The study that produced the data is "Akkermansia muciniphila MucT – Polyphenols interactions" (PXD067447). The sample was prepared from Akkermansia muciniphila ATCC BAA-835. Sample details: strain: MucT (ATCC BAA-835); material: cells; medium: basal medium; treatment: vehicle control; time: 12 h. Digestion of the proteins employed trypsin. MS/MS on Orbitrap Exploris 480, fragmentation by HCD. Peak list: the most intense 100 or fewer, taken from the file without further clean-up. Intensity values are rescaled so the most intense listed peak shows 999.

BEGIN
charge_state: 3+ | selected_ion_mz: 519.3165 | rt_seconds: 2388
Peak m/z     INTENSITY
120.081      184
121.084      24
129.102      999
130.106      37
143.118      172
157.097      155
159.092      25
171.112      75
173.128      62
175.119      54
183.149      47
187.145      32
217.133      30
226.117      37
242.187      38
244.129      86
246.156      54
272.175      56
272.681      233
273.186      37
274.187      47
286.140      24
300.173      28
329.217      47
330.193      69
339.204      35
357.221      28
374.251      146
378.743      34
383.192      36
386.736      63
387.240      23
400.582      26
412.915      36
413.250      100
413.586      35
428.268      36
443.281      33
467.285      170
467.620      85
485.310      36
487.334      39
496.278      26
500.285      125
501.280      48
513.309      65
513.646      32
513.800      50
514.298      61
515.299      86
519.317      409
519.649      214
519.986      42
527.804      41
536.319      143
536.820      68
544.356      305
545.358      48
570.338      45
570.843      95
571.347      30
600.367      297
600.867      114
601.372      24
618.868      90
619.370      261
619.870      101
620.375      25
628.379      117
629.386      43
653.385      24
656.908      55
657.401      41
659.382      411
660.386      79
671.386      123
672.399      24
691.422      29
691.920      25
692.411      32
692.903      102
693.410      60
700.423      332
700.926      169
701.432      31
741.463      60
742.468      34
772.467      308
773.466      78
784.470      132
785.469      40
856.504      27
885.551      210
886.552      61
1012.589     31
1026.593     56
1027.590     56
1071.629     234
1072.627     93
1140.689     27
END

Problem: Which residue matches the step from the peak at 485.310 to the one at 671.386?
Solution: Peak-to-peak difference 186.076; matches tryptophan (W), residue mass 186.079.

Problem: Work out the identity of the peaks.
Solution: y1 +R (175.119), y2 +A (246.156), y3 +K (374.251), y4 +L (487.334), y5 +G (544.356), y5++ (272.681), y6 +D (659.382), y6++ (330.193), y7 +L (772.467), y7++ (386.736), y8 +I (885.551), y8++ (443.281), y9 +W (1071.629), y9++ (536.319), y10++ +K (600.367), y11++ +L (656.908), y12++ +S (700.423), y12+++ (467.285), b2 +GV (157.097), b3 +S (244.129), b5 +LK (485.310), b6 +W (671.386), b7 +I (784.470), b9 +LD (1012.589), y3-NH3 (357.221), y9-NH3++ (527.804), b3-H2O (226.117), b4-H2O (339.204), a2 (129.102), prec-H2O+++ (513.309), prec+++ (519.317), int. LK (242.187), int. WI-CO (272.175), int. LDG (286.140), int. WI (300.173), int. SLK (329.217), int. LKW (428.268), int. SLKW (515.299), imm W (159.092), a2 isotope (130.106), y5++ isotope (273.186), y7++ isotope (387.240), y12+++ isotope (467.620), prec-H2O+++ isotope (513.646), prec+++ isotope (519.649), prec+++ 2nd isotope (519.986), y9++ isotope (536.820), y5 isotope (545.358), y10++ isotope (600.867), y10++ 2nd isotope (601.372), y6 isotope (660.386), y12++ isotope (700.926), y12++ 2nd isotope (701.432), y7 isotope (773.466), b7 isotope (785.469), y8 isotope (886.552), y9 isotope (1072.627)

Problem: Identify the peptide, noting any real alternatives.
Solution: GVSLKWILDGLKAR (0.99)
Probably co-isolated: AVFPLGDLLKPEVR, 3+, precursor 518.64. Ions: b2 (171.112), y2 (274.187), y4 (500.285), y5 (628.379), y6 (741.463), y9 (1026.593)